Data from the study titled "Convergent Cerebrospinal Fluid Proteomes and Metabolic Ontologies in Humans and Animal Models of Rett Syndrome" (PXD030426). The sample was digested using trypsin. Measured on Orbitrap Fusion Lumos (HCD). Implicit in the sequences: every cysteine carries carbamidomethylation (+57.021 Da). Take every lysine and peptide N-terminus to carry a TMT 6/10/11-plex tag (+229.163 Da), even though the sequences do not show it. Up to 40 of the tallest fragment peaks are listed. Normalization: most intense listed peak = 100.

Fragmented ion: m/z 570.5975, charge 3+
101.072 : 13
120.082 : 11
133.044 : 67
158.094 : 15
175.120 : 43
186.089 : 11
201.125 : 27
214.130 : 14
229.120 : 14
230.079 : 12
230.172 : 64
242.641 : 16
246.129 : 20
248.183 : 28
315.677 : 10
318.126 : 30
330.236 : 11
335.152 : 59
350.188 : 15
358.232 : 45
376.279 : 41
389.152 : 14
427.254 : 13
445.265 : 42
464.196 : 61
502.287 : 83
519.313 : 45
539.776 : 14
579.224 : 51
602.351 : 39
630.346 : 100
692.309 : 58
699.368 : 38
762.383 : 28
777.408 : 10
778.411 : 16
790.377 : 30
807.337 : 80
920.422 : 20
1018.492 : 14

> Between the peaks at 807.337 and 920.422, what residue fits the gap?
Gap of 113.085 observed, consistent with residue mass 113.084 for leucine or isoleucine (L/I).

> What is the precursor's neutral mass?
The value is 1708.771 Da, the product of (m/z − 1.00728) and 3.

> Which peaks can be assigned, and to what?
immonium Q at 101.072; immonium C(cam) at 133.044; y1-NH3 at 158.094; y1 at 175.120; internal-GQ at 186.089; internal-LD-CO at 201.125; internal-LD at 229.120; tag ion at 230.172; y2-NH3 at 318.126; a1 at 330.236; y2 at 335.152; b1 at 358.232; internal-CLD at 389.152; b2-H2O at 427.254; b2 at 445.265; y3 at 464.196; b3 at 502.287; y4 at 579.224; a4 at 602.351; b4 at 630.346; y5 at 692.309; a5 at 762.383; b5 at 790.377; y6 at 807.337; y7 at 920.422; b7 at 1018.492

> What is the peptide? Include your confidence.
QSGQCLDIDECR (0.99)

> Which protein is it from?
Fibulin-5 (FBLN5, Q9UBX5, Homo sapiens), residues 36 to 47.

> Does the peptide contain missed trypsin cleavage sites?
None.